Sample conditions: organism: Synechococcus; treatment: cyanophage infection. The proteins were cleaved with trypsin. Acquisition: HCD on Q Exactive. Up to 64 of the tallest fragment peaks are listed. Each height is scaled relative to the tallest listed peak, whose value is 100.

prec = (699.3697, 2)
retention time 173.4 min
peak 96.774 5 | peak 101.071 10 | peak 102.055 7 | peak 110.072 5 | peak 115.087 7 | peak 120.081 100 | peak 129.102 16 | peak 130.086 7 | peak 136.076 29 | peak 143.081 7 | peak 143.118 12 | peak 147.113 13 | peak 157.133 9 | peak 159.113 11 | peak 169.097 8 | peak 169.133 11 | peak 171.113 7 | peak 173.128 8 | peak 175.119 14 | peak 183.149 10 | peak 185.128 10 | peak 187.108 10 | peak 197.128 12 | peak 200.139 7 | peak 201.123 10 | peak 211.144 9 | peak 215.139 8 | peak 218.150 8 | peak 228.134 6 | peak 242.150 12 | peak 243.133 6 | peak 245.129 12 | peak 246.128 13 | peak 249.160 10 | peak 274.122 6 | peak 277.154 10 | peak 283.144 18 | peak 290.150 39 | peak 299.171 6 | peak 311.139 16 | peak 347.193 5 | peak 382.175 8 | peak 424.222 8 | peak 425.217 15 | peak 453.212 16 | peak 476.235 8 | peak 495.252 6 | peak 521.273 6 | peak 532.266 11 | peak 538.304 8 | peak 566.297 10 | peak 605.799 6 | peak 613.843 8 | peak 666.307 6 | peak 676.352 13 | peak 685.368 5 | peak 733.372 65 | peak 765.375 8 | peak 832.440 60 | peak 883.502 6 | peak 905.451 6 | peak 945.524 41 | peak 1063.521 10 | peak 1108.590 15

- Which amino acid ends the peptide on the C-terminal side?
  K, lysine.

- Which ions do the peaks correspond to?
  102.055 = E immonium, 115.087 = a(2), 120.081 = F immonium, 129.102 = y(1)-H2O, 130.086 = y(1)-NH3, 136.076 = Y immonium, 143.081 = b(2), 147.113 = y(1), 200.139 = y(2)-H2O, 201.123 = y(2)-NH3, 215.139 = int. IE-CO, 218.150 = y(2), 243.133 = int. IE, 249.160 = int. YL-CO, 277.154 = int. YL, 283.144 = int. FY-CO, 290.150 = b(3), 311.139 = int. FY, 347.193 = y(3), 382.175 = int. AFY, 424.222 = int. FYL, 425.217 = a(4), 453.212 = b(4), 476.235 = y(4), 538.304 = a(5), 566.297 = b(5), 676.352 = y(6), 733.372 = y(7), 832.440 = y(8), 945.524 = y(9), 1108.590 = y(10)

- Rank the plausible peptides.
  1) AAFYLVGSIEEAK: 99%

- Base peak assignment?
  At m/z 120.081: F immonium, corresponding to the immonium ion of phenylalanine.